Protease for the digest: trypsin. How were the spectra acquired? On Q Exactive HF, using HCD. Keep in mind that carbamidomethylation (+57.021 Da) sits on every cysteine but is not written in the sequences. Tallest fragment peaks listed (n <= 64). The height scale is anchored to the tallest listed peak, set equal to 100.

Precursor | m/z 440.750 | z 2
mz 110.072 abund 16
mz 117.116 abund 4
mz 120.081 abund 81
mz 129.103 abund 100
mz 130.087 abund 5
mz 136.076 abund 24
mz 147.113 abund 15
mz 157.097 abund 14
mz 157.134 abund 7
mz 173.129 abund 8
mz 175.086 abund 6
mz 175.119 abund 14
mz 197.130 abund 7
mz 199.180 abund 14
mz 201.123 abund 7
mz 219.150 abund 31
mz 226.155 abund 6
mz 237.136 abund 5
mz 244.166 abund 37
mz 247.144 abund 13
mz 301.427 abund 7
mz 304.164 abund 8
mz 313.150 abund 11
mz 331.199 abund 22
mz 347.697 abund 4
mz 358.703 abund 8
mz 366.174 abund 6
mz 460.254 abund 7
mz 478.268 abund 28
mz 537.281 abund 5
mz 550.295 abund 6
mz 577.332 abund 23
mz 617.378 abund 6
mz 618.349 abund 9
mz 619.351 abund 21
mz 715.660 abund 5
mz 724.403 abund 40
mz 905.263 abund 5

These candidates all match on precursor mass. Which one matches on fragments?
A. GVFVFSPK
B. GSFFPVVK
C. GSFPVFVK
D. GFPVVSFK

A = GVFVFSPK. Count the b and y ions that match: 9 for A, 1 for B, 1 for C and 1 for D.

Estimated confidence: very strong
What each peak is: {"120.081": "imm. F", "129.103": "a2", "130.087": "y1-NH3", "147.113": "y1", "157.097": "b2", "219.150": "int VF-CO", "226.155": "y2-H2O", "244.166": "y2", "247.144": "int VF", "304.164": "b3", "331.199": "y3", "460.254": "y4-H2O", "478.268": "y4", "550.295": "b5", "577.332": "y5", "724.403": "y6"}